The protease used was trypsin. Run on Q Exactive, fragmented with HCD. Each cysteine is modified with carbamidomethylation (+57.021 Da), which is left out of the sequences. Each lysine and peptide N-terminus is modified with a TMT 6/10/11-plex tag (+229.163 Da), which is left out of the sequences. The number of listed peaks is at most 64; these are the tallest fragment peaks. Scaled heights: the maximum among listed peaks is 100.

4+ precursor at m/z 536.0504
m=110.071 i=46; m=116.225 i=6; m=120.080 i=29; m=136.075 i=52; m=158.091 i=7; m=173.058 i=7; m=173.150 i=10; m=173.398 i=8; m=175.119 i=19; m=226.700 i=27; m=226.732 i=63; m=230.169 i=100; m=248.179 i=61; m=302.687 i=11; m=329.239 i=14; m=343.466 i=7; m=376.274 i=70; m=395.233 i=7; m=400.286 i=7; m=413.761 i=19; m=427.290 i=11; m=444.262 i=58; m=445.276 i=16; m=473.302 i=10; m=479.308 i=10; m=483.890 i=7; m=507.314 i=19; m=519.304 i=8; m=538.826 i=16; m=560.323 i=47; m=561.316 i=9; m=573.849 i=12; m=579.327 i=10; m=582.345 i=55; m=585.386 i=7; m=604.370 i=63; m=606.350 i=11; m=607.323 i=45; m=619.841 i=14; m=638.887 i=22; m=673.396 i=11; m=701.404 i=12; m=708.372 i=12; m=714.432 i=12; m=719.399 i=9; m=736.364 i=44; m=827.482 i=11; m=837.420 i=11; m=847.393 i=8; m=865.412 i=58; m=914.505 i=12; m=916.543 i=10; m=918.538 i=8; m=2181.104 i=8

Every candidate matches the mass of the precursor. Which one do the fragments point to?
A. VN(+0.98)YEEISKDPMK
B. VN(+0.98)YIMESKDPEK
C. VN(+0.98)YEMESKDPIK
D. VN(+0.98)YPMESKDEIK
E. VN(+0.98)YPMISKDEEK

The answer is A.

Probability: 0.90
Identified fragments:
- 230.169: cleaved tag
- 376.274: y1+
- 604.370: y3+
- 865.412: b5+
- 444.262: b2+
- 582.345: y6++
- 136.075: immonium Y
- 560.323: int. SKD
- 607.323: b3+
- 736.364: b4+
- 638.887: y7++
- 507.314: y2+
- 538.826: y5++
- 329.239: b1+
- 708.372: a4+
- 302.687: y3++
- 837.420: a5+
- 673.396: int. ISKD
- 579.327: a3+
- 719.399: y4+
- 847.393: b5-H2O+